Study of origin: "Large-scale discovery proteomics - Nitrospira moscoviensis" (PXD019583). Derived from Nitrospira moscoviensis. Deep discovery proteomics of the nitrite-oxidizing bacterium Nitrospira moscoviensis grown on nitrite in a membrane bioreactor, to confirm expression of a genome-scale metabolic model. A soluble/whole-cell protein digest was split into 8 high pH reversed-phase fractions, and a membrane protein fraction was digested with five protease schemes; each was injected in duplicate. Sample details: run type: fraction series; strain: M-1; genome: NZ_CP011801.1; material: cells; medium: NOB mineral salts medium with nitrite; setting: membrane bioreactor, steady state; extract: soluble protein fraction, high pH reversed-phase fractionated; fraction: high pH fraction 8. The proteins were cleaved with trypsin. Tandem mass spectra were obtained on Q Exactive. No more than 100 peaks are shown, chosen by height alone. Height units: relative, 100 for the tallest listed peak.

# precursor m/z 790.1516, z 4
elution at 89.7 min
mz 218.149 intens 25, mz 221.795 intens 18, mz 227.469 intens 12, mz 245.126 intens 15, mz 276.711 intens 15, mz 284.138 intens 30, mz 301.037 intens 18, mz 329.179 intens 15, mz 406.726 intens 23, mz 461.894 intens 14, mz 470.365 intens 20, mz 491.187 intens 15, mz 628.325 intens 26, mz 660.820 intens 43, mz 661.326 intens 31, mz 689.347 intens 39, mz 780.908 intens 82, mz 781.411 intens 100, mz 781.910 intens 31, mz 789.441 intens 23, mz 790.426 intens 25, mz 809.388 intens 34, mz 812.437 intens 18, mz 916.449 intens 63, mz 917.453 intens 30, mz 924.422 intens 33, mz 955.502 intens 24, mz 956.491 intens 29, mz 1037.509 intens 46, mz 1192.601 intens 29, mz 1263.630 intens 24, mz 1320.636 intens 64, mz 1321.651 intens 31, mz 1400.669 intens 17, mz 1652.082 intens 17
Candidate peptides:
1) LALDSAGIAAAQVDYINAHATSTTIGDAVEAK (toss-up)
Peak assignments: {"218.149": "y2 +AK", "689.347": "y7", "1192.601": "y12", "1263.630": "y13 +A", "1400.669": "y14 +H", "628.325": "b7", "812.437": "b9 +IA", "329.179": "y3-H2O", "1320.636": "y27-H2O++"}